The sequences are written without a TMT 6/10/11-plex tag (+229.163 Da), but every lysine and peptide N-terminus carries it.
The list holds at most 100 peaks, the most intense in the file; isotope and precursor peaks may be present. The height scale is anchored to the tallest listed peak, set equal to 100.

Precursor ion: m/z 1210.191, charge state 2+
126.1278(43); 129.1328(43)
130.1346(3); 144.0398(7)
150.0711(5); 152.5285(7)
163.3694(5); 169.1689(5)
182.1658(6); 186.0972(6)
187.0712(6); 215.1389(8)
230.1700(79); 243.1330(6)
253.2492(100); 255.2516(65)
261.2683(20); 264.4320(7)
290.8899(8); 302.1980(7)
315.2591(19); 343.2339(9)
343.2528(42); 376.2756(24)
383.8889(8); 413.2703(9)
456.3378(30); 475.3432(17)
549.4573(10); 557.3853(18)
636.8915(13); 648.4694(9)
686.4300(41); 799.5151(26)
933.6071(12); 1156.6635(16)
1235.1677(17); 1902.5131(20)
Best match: ILTELLDELNIGDFEVK [very high, 99%]
Mods: only the fixed ones; Chemical formula: C105[13C]8H185N21[15N]2O34; Share of listed intensity explained: 51%; Bond coverage: 8 of 16; Source protein: phenylalanine ammonia-lyase (KIW84_062289, A0A9D4W4V8); Protein's organism: Pisum sativum; Measured neutral mass: 2418.367 Da; Order not shown by the fragments: L6-E8, L9-E15
Ions assigned: [(126.1278, "tag reporter"), (129.1328, "tag reporter"), (130.1346, "tag reporter"), (230.1700, "cleaved tag"), (315.2591, "a1"), (343.2528, "b1"), (376.2756, "y1"), (456.3378, "b2"), (475.3432, "y2"), (557.3853, "b3"), (686.4300, "b4"), (799.5151, "b5"), (1156.6635, "b8")]

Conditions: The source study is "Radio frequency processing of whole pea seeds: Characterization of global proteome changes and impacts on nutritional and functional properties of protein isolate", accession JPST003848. The sample was taken from Lathyrus oleraceus subsp. oleraceus. Conditions of this sample: material: seed protein isolate. Protease for the digest: trypsin. Spectra were acquired on Q Exactive.